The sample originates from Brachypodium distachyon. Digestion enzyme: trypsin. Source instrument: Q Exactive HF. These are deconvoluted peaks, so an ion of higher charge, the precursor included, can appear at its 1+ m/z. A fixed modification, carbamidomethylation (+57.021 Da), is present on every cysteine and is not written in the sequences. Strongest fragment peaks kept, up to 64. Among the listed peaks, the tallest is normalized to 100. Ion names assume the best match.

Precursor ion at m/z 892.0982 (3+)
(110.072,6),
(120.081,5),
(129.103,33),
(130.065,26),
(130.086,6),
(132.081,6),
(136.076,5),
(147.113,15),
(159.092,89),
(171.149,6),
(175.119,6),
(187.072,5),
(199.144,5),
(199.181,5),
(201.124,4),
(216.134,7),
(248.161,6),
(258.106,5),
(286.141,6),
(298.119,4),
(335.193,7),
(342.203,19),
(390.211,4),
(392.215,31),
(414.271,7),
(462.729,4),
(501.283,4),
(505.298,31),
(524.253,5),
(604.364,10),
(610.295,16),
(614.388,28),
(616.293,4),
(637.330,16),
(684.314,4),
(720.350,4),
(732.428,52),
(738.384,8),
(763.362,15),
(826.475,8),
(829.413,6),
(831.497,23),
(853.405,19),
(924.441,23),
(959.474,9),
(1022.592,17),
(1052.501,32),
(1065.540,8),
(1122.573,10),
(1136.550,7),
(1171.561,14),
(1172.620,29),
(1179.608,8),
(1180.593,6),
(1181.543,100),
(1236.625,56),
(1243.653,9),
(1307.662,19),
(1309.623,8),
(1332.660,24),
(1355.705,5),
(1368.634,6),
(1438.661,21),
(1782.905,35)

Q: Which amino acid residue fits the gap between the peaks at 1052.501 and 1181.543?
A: Observed difference: 129.042. Matching residue: glutamate (E). Residue mass: 129.043.

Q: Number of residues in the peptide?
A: Residue count: 27.

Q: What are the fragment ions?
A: y1 = 147.113, y2 = 248.161, y3 = 335.193, y4 = 392.215, y5 = 505.298, y6 = 604.364, y8 = 732.428, y9 = 831.497, y12 = 1122.573, y13 = 1179.608, y14 = 1236.625, y15 = 1307.662, b2 = 187.072, b3 = 286.141, b5 = 524.253, b6 = 637.330, b7 = 738.384, b8 = 853.405, b9 = 924.441, b9++ = 462.729, b10 = 1052.501, b11 = 1181.543, b12++ = 684.314, b13 = 1438.661, y1-H2O = 129.103, y1-NH3 = 130.086, y3-H2O++ = 159.092, int VT = 201.124, int QE = 258.106, immonium H = 110.072

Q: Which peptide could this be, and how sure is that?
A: DAVTHLTDAQEWAGGGSM[Oxidation]VGAVLGSTK
Reliability: 99%
Competing matches: n/a

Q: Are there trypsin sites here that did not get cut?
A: No missed cleavages.